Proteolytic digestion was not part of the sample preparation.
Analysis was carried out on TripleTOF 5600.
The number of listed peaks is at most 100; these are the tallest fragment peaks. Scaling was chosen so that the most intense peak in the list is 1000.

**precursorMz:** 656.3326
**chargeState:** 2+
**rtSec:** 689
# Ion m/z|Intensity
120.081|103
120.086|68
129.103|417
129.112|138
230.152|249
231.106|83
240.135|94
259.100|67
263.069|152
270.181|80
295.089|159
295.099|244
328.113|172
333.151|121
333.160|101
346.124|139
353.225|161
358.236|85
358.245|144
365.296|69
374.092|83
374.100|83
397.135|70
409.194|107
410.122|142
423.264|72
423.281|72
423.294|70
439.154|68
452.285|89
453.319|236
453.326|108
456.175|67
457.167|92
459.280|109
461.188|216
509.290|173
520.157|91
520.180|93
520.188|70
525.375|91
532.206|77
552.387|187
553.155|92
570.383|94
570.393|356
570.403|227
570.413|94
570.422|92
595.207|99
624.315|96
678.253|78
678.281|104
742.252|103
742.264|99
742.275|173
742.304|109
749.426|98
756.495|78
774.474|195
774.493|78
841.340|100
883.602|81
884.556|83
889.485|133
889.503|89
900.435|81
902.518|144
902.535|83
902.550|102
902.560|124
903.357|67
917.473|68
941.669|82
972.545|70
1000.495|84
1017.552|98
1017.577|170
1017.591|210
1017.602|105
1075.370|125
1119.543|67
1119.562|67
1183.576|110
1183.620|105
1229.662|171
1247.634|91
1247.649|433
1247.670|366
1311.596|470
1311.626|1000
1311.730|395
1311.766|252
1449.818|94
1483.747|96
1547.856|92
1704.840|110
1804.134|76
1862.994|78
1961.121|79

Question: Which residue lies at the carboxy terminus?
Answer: E, glutamate.

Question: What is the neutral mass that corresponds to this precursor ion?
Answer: 1310.651 Da; that is (m/z − 1.00728) times 2.

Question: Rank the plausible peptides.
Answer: KTKLVGFQDM[Oxidation]E
Posterior probability: 99%

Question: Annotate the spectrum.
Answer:
120.081  immonium F
230.152  b2
295.099  y2
346.124  y3-CH4SO
358.245  b3
410.122  y3
453.319  b4-H2O
509.290  b9^2
520.180  y4-H2O
552.387  b5-H2O
570.393  b5
678.281  y6-CH4SO
742.275  y6
774.493  b7
841.340  y7
902.550  b8
1017.577  b9
1183.576  y10

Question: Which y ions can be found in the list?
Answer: y2, y3, y6, y7 and y10.

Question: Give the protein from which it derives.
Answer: Tumor necrosis factor receptor superfamily member 19 (TNFRSF19, Q9NS68), residues 124 to 134.